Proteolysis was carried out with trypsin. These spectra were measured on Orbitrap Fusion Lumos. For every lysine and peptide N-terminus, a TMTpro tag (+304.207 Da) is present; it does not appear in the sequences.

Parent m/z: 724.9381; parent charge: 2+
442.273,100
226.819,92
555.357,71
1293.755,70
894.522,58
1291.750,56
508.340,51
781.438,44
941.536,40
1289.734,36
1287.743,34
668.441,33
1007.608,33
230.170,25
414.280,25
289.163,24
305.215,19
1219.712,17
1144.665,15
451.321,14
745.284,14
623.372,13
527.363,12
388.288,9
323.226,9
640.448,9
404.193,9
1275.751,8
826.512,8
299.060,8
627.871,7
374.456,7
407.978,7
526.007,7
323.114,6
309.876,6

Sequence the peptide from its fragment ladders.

With m/z 724.9381 and charge 2+, the precursor has a neutral mass of 1447.862 Da.

The y ions, taken from the C-terminus, build up from water plus a proton (19.018):
y1 451.321: +432.303 = K(+304.21)
y2 508.340: +57.019 = G
y3 623.372: +115.032 = D
y5 781.438: +158.066 = a gap (could be A + S, or G + T, in either order)
y6 894.522: +113.084 = L/I
y7 1007.608: +113.086 = L/I
From the final y ion to the full peptide (MH+): 441.26 = H with the terminal +304.21

The b series is read from the N-terminus and starts from a proton (1.007):
b1 442.273: +441.266 = H with the terminal +304.21
b2 555.357: +113.084 = L/I
b3 668.441: +113.084 = L/I
b5 826.512: +158.071 = a gap (could be A + S, or G + T, in either order)
b6 941.536: +115.024 = D
Subtracting water and the last b ion from MH+: 489.32 = a gap (could be G + K(+304.21), in either order)

From these steps alone: HLL[158.071 Da]DGK. I and L are not distinguished.

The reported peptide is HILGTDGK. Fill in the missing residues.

158.071 Da is GT, whose residues add up to 158.069.
Peptide mass: 1447.864 Da (calculated).

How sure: very strong
Fragment assignments:
  305.215 whole tag
  414.280 a_1
  442.273 b_1
  451.321 y_1
  508.340 y_2
  527.363 a_2
  555.357 b_2
  623.372 y_3
  640.448 a_3
  668.441 b_3
  781.438 y_5
  826.512 b_5
  894.522 y_6
  941.536 b_6
  1007.608 y_7